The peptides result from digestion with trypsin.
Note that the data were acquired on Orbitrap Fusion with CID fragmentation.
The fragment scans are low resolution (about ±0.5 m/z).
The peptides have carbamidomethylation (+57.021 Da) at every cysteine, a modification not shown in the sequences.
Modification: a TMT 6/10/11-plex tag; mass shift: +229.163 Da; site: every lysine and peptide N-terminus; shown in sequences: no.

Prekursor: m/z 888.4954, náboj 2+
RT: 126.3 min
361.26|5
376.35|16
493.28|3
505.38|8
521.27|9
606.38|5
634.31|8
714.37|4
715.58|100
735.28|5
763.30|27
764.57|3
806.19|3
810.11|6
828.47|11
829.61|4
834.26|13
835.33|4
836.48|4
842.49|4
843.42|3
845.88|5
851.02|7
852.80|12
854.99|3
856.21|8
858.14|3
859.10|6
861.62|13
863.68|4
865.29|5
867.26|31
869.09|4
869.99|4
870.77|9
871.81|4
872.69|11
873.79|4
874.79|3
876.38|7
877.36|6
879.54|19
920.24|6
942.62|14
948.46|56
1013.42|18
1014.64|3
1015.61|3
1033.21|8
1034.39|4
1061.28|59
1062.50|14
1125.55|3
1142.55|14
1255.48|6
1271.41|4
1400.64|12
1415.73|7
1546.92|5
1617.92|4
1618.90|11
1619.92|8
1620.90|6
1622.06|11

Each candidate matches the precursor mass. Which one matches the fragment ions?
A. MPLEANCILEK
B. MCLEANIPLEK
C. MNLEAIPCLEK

MCLEANIPLEK, choice B.

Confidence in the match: very strong, 99%
Marked peaks:
361.26  b_1
376.35  y_1
493.28  a_2
505.38  y_2
521.27  b_2
606.38  a_3
634.31  b_3
715.58  y_4
735.28  a_4
763.30  b_4
828.47  y_5
829.61  y_5 M+1
834.26  b_5
835.33  b_5 M+1
879.54  precursor-H2O^2
942.62  y_6
948.46  b_6
1013.42  y_7
1061.28  b_7
1125.55  y_8-NH3
1142.55  y_8
1400.64  b_10
1415.73  y_10